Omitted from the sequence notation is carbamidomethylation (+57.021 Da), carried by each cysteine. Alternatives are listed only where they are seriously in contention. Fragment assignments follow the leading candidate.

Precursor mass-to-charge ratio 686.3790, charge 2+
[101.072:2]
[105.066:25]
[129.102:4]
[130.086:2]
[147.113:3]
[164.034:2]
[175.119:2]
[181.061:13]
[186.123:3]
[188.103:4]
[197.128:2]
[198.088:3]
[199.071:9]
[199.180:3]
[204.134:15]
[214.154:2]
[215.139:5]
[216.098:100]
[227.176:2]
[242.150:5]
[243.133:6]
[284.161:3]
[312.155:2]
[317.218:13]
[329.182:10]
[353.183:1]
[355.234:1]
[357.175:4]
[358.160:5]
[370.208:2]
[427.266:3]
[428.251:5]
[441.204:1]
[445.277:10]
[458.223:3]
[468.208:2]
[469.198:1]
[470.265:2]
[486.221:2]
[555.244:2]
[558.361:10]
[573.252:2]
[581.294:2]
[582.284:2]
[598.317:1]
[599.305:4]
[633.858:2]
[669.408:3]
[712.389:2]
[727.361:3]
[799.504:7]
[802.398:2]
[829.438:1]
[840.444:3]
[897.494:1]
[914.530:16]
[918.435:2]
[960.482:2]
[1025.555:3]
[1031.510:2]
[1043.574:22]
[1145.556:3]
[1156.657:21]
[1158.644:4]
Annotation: y1 +K (147.11) | y2 +G (204.13) | y3 +L (317.22) | y4 +Q (445.28) | y5 +L (558.36) | y7 +LQ (799.50) | y8 +D (914.53) | y9 +E (1043.57) | y10 +I (1156.66) | b2 +SQ (216.10) | b3 +I (329.18) | b4 +E (458.22) | b5 +D (573.25) | y1-18 (129.10) | y1-17 (130.09) | y2-18 (186.12) | y4-18 (427.27) | y4-17 (428.25) | y9-18 (1025.56) | y11-18(2+) (633.86) | b2-18 (198.09) | b2-17 (199.07) | b3-17 (312.16) | b5-18 (555.24) | a2 (188.10) | internal-QI-28 (214.15) | internal-IE-28 (215.14) | internal-QI (242.15) | internal-IE (243.13) | internal-LQL (355.23) | internal-DLQ (357.18) | internal-IED (358.16) | internal-QLQ (370.21) | internal-QIED (486.22) | Imm-Q (101.07)
Best match: SQIEDLQLQLGK
Conf.: high, 99%
Modified residues: none
Mass error: +2.1 ppm
Intensity explained: 76%
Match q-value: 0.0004
Source protein: Myosin heavy chain, non-muscle (PSYICH_LOCUS2261, A0A9P0CKH4)
Observed mass: 1370.743 Da
Residues the ladder does not order: S1-Q2, L6-Q7

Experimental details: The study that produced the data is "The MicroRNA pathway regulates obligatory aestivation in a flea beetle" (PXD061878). Sample origin: Psylliodes chrysocephalus. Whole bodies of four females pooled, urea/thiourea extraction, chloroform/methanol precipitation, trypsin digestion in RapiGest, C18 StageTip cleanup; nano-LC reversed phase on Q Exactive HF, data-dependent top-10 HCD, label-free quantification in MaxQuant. Conditions of this sample: material: whole body, adult females (pool of 4). The proteins were cleaved with trypsin. Ions fragmented via HCD.